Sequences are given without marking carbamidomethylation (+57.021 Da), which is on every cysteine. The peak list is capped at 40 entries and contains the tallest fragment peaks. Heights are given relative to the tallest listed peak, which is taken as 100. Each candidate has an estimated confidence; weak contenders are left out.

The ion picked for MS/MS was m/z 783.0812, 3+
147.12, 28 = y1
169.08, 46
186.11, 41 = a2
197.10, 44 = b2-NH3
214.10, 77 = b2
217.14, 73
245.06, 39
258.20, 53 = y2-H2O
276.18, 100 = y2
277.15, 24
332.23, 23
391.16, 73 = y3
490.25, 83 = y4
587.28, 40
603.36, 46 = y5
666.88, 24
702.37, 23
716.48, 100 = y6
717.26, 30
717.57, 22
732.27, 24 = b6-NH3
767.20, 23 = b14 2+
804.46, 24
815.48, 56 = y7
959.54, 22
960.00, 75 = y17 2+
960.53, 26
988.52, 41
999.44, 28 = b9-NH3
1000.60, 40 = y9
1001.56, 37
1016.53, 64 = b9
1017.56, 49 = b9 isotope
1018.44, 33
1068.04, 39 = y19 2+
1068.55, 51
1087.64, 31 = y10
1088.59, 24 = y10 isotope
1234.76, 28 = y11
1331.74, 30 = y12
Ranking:
- VNTN[Deamidated]YRPGLPFSGQVLLVDEK [fairly high, 90%]
Monoisotopic mass: 2346.2220 Da
Share of listed intensity explained: 67%
Bonds covered: 13 of 20
From protein: Pregnancy zone protein (Pzp, Q61838)
Location: 354-374
Protein's organism: Mus musculus
Order not fixed by the main ion series: V1-N2, T3-N4, Y5-L9, G13-Q14

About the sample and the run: This sample is of Mus musculus origin. The sample was digested using trypsin. Expect fragment mass errors of up to 0.5 m/z.